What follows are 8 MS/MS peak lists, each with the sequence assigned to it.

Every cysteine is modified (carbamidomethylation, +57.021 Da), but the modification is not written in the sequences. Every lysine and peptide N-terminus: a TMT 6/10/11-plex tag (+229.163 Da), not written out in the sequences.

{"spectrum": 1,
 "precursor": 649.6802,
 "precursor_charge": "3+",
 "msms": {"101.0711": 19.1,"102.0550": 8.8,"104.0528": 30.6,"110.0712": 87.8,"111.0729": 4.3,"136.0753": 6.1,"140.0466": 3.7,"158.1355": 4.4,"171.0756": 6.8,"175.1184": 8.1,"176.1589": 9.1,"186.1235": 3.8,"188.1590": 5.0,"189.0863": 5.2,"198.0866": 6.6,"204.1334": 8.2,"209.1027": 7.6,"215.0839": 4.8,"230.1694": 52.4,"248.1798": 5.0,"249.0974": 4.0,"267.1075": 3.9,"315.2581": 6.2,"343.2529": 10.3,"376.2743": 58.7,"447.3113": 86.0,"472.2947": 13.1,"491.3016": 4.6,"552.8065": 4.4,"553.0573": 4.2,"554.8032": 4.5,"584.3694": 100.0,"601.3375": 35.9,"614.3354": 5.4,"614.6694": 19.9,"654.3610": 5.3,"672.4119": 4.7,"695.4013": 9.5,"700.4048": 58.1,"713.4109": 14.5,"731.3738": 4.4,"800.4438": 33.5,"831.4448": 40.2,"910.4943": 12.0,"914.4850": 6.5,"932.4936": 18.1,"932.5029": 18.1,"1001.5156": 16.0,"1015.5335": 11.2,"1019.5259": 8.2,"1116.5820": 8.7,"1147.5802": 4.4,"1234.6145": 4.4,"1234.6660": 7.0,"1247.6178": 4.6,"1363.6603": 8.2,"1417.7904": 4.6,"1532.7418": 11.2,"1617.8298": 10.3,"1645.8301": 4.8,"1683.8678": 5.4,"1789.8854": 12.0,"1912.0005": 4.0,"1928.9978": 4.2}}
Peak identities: y1 376.2743, y2 447.3113, y3 584.3694, y4 713.4109, y5 800.4438, y7 1015.5335, y8 1116.5820, y9 1247.6178, b1 343.2529, b2 472.2947, b3 601.3375, b4 700.4048, b5 831.4448, b6 932.4936, b7 1019.5259, b8 1147.5802, b9 1234.6145, b10 1363.6603, y4-H2O 695.4013, y6-H2O 910.4943, b6-H2O 914.4850, b7-H2O 1001.5156, a1 315.2581, a4 672.4119, int(TS-H2O) 171.0756, int(TS) 189.0863, int(HA) 209.1027, int(EH-H2O) 249.0974, int(EH) 267.1075, Q immonium 101.0711, E immonium 102.0550, M immonium 104.0528, H immonium 110.0712, whole tag 230.1694, H immonium iso1 111.0729
ID: LEEVMTSQSEHAK [0.99]

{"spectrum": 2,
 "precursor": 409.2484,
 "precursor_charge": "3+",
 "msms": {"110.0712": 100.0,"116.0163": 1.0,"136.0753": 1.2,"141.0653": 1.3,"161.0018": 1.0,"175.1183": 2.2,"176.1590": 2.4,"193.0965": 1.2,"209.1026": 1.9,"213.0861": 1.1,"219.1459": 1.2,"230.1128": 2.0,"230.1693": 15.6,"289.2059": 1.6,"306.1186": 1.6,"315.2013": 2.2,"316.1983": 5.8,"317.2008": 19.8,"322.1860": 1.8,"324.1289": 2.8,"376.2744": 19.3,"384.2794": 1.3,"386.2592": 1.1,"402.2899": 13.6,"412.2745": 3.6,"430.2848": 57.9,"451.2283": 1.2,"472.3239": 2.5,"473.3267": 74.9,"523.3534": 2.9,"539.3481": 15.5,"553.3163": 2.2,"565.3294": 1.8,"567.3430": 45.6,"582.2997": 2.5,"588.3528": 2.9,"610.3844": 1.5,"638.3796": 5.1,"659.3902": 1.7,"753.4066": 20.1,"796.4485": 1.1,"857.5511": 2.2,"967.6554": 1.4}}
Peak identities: y1 376.2744, y2 473.3267, y3 588.3528, y4 659.3902, y5 796.4485, b1 317.2008, b2 430.2848, b3 567.3430, b4 638.3796, b5 753.4066, b2-H2O 412.2745, a1 289.2059, a2 402.2899, a3 539.3481, a4 610.3844, int(HA) 209.1026, int(DP) 213.0861, int(IHA) 322.1860, int(HAD) 324.1289, H immonium 110.0712, whole tag 230.1693
ID: SIHADPK [0.99]

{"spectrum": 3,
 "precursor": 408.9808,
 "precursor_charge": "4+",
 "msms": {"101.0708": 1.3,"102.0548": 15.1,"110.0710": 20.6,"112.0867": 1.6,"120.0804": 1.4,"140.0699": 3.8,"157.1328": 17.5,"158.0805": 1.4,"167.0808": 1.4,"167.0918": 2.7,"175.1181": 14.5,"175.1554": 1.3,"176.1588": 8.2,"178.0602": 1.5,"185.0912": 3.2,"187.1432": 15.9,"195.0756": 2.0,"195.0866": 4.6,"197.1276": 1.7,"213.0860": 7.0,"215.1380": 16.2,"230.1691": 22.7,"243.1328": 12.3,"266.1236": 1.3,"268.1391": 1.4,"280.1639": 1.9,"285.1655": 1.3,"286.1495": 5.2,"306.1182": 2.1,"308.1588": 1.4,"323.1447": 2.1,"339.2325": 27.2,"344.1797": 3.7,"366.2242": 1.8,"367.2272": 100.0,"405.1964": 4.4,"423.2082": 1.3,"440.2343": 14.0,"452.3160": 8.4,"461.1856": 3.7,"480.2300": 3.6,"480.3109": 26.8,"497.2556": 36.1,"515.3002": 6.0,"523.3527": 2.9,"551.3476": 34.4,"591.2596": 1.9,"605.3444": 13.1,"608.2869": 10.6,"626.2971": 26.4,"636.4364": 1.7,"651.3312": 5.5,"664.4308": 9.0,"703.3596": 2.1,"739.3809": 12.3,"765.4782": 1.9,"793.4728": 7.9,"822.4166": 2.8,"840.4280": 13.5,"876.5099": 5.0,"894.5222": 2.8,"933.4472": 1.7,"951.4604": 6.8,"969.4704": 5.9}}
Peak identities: y1 175.1181, y3 440.2343, y4 497.2556, y5 626.2971, y6 739.3809, y7 840.4280, y8 969.4704, b1 367.2272, b2 480.3109, b3 551.3476, b4 664.4308, b5 793.4728, b6 894.5222, y2-H2O 285.1655, y2-NH3 286.1495, y3-NH3 423.2082, y4-NH3 480.2300, y5-H2O 608.2869, y7-H2O 822.4166, y8-H2O 951.4604, b6-H2O 876.5099, a1 339.2325, a2 452.3160, a3 523.3527, a4 636.4364, a5 765.4782, int(GH-CO) 167.0918, int(TL-CO) 187.1432, int(GH) 195.0866, int(TL-H2O) 197.1276, int(TL) 215.1380, int(LE) 243.1328, int(HQ) 266.1236, int(GHQ) 323.1447, int(LET) 344.1797, Q immonium 101.0708, E immonium 102.0548, H immonium 110.0710, R-NH3 immonium 112.0867, whole tag 230.1691
ID: HIALETLEGHQR [0.99]

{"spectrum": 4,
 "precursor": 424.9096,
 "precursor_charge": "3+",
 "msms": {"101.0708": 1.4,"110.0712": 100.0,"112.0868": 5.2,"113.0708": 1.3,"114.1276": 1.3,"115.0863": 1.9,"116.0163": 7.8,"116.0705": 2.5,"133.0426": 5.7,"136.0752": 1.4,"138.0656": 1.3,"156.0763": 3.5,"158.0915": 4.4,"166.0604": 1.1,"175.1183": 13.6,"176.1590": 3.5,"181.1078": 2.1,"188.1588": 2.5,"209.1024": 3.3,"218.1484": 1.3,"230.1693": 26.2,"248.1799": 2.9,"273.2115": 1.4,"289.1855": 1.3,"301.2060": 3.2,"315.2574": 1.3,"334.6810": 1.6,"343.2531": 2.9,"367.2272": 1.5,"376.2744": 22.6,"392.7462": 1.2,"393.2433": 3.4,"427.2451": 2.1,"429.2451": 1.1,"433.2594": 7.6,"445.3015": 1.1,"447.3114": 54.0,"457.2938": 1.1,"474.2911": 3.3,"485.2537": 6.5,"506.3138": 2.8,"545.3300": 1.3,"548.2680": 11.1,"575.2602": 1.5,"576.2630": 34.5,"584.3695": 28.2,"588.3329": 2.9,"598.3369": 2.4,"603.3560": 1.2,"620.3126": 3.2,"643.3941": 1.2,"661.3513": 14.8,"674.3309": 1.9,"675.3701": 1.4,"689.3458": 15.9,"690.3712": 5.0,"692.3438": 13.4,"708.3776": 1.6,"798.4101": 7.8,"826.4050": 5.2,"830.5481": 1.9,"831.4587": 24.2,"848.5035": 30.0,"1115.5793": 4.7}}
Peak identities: y1 376.2744, y2 447.3114, y3 584.3695, y5(2+) 429.2451, b1 301.2060, b3 576.2630, b4 689.3458, b5 826.4050, a1 273.2115, a3 548.2680, a4 661.3513, a5 798.4101, int(HA-CO) 181.1078, int(HA) 209.1024, H immonium 110.0712, C(cam) immonium 133.0426, whole tag 230.1693
ID: ADCLHAK [0.99]

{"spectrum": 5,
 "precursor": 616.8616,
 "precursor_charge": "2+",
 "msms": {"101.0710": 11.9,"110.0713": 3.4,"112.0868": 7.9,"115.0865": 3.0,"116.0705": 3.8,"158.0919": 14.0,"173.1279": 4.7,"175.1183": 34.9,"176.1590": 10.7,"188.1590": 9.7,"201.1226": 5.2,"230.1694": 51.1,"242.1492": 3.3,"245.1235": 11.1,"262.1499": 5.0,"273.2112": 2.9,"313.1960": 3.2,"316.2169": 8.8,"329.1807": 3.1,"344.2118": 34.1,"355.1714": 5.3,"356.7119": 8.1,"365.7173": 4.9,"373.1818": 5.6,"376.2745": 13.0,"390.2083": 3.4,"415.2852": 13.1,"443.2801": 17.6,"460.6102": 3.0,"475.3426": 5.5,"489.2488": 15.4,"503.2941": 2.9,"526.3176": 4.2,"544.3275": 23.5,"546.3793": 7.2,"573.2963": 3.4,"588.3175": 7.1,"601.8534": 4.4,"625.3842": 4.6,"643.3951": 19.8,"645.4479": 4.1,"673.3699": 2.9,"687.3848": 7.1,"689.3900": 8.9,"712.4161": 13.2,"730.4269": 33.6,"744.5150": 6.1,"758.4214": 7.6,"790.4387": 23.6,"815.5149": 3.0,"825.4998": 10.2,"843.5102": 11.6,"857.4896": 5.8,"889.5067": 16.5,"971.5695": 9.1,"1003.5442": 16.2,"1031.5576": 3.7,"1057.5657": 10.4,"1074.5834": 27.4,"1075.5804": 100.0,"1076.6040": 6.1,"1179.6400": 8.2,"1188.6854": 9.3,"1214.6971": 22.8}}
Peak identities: y1 175.1183, y2 262.1499, y3 390.2083, y4 503.2941, y6 689.3900, y7 790.4387, y8 889.5067, b1 344.2118, b2 443.2801, b3 544.3275, b4 643.3951, b5 730.4269, b6 843.5102, b7 971.5695, y1-NH3 158.0919, y2-NH3 245.1235, y3-NH3 373.1818, y5-NH3 573.2963, b3-H2O 526.3176, b4-H2O 625.3842, b5-H2O 712.4161, b6-H2O 825.4998, a1 316.2169, a2 415.2852, a6 815.5149, int(VT-CO) 173.1279, int(VT) 201.1226, int(LQ) 242.1492, int(SLQ) 329.1807, Q immonium 101.0710, R-NH3 immonium 112.0868, whole tag 230.1694
ID: NVTVSLQSR [0.99]

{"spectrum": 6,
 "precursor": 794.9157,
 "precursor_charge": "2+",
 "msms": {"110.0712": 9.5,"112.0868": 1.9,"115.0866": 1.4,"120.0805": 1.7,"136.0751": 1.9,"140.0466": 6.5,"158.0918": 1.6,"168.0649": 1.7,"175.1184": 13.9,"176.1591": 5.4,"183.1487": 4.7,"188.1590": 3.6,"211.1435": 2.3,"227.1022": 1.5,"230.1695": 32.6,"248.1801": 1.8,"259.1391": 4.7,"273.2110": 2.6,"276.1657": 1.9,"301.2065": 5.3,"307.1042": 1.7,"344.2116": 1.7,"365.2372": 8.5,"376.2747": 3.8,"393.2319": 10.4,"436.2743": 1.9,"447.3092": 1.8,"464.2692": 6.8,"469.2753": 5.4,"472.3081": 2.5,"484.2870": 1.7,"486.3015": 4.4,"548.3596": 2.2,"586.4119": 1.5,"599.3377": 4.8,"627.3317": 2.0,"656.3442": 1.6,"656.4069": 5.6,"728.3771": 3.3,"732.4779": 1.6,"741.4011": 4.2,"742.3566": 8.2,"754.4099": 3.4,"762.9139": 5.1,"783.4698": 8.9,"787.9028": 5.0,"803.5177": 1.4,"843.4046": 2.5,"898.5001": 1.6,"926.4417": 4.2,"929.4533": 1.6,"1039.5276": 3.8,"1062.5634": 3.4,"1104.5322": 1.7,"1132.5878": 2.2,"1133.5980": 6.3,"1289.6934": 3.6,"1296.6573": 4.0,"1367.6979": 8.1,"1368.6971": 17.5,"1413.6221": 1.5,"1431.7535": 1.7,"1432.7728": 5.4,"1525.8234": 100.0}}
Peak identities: y1 175.1184, y2 276.1657, y4 486.3015, b1 393.2319, b2 464.2692, b3 627.3317, b4 742.3566, b5 843.4046, y1-NH3 158.0918, y2-NH3 259.1391, y4-NH3 469.2753, y7-CH4SO 783.4698, y8-CH4SO 898.5001, y10-CH4SO 1132.5878, b6-CH4SO 926.4417, b7-CH4SO 1039.5276, a1 365.2372, a2 436.2743, a3 599.3377, p-CH4SO(2+) 762.9139, R-NH3 immonium 112.0868, Y immonium 136.0751, whole tag 230.1695
ID: YAYDTM[+15.9949]LPITR [0.99]

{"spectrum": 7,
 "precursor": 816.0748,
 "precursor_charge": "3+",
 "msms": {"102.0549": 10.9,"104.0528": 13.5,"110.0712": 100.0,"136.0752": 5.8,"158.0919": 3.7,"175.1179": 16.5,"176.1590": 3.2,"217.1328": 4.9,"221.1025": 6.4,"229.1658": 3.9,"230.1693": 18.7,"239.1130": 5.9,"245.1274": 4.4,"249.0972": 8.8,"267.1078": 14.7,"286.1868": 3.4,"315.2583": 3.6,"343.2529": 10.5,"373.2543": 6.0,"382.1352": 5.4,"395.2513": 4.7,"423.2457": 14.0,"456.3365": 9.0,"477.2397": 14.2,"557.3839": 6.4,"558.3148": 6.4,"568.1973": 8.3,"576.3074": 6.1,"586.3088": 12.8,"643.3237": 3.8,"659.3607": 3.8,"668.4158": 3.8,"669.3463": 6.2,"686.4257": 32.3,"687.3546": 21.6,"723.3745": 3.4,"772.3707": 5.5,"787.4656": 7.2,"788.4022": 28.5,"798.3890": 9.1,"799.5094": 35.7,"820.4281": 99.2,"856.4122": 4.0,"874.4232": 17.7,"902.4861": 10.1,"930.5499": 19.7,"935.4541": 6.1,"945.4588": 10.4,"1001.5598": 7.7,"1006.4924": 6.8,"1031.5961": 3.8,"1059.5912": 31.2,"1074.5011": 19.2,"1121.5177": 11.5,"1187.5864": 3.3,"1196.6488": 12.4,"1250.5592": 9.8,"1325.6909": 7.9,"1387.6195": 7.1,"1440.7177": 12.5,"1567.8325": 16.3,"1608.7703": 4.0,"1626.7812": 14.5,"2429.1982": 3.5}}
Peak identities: y1 175.1179, y5 477.2397, y6 576.3074, y7 723.3745, y8 820.4281, y9 935.4541, y10 1006.4924, y11 1121.5177, y12 1250.5592, y13 1387.6195, b1 343.2529, b2 456.3365, b3 557.3839, b4 686.4257, b5 799.5094, b6 930.5499, b7 1059.5912, b8 1196.6488, b9 1325.6909, b10 1440.7177, b12 1626.7812, y1-NH3 158.0919, b4-H2O 668.4158, b12-H2O 1608.7703, a1 315.2583, a7 1031.5961, int(PF-CO) 217.1328, int(EH-CO) 239.1130, int(PF) 245.1274, int(EH-H2O) 249.0972, int(EH) 267.1078, int(HED) 382.1352, E immonium 102.0549, M immonium 104.0528, H immonium 110.0712, whole tag 230.1693
ID: LLTELMEHEDADPFVGSTGR [0.99]

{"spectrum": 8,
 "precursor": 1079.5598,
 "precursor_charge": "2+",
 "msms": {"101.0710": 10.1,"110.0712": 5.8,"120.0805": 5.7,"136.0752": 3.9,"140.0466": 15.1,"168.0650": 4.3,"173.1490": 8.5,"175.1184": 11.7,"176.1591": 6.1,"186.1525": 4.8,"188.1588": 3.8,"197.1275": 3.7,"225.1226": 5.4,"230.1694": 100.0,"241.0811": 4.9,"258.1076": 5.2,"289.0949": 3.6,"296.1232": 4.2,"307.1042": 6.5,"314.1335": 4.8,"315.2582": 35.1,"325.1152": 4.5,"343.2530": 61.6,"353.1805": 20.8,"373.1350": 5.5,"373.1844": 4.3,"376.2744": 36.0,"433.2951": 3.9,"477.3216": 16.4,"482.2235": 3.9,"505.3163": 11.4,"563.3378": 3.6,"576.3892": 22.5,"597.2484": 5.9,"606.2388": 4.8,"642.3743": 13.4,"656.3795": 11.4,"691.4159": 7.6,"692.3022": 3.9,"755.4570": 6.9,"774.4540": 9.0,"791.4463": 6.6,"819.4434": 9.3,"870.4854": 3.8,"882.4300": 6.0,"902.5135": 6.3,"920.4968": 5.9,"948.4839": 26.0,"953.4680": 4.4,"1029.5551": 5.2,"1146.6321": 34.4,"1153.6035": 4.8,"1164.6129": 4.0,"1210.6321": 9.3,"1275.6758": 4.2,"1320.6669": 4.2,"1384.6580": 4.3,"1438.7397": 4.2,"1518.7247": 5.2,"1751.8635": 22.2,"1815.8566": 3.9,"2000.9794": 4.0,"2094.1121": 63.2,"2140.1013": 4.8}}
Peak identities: y1 376.2744, y2 477.3216, y3 576.3892, y4 691.4159, y8 1210.6321, y13 1815.8566, b1 343.2530, b4 656.3795, b5 819.4434, b6 948.4839, b9 1320.6669, y5-CH4SO 774.4540, y6-CH4SO 902.5135, y8-CH4SO 1146.6321, y9-CH4SO 1275.6758, y10-CH4SO 1438.7397, y13-CH4SO 1751.8635, b11-CH4SO 1518.7247, a1 315.2582, a5 791.4463, int(PSE-H2O) 296.1232, int(PSE) 314.1335, int(PFQ) 373.1844, int(PSEYE) 606.2388, Q immonium 101.0710, F immonium 120.0805, Y immonium 136.0752, whole tag 230.1694
ID: LPSEYEPFQM[+15.9949]DVTK [0.99]

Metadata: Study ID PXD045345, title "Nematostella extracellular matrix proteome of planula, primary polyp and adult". The sample derives from Nematostella vectensis. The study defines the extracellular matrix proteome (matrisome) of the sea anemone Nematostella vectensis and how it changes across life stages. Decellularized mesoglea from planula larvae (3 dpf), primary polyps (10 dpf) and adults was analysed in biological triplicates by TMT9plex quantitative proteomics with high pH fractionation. The proteins were cleaved with trypsin. Note that the instrument was Q Exactive.